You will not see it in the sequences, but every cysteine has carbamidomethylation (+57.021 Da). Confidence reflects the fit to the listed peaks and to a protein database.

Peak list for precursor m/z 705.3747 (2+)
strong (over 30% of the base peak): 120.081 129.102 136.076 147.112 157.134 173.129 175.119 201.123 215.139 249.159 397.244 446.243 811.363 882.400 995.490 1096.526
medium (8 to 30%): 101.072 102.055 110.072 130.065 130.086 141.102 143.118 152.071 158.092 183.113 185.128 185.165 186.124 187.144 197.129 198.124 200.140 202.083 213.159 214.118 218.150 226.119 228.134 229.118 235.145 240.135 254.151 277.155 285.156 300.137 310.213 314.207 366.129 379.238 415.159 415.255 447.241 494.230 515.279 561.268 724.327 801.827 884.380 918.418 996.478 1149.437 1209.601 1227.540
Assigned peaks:
  129.102 y1-H2O
  130.086 y1-NH3
  136.076 Imm-Y
  147.112 y1
  157.134 internal LA-CO
  173.129 a2
  183.113 b2-H2O
  185.128 internal LA
  187.144 internal LT-CO
  197.129 internal LT-H2O
  200.140 y2-H2O
  201.123 b2
  215.139 internal LT
  218.150 y2
  300.137 internal PMA
  314.207 b3
  366.129 internal SYD
  397.244 b4-H2O
  415.255 b4
  446.243 y4
  561.268 y5
  724.327 y6
  811.363 y7
  882.400 y8
  995.490 y9
  1096.526 y10
  1209.601 y11
Sequence: SILTLASYDPMAK
Match probability: 99%
Mods: none | Formula: C63H104N14O20S | Intensity explained: 65% | Bonds covered: 10 of 12 | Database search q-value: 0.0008 | Observed mass: 1408.735 Da | Residues whose order the peaks leave open: S1-I2, P10-M11

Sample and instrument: The study's record names Anaerostipes caccae and Pseudoramibacter alactolyticus. Recorded for this sample: material: cells; time: mid-exponential phase. Proteins were cut into peptides with trypsin. The peptide ions were fragmented by HCD; the mass spectrometer was Q Exactive.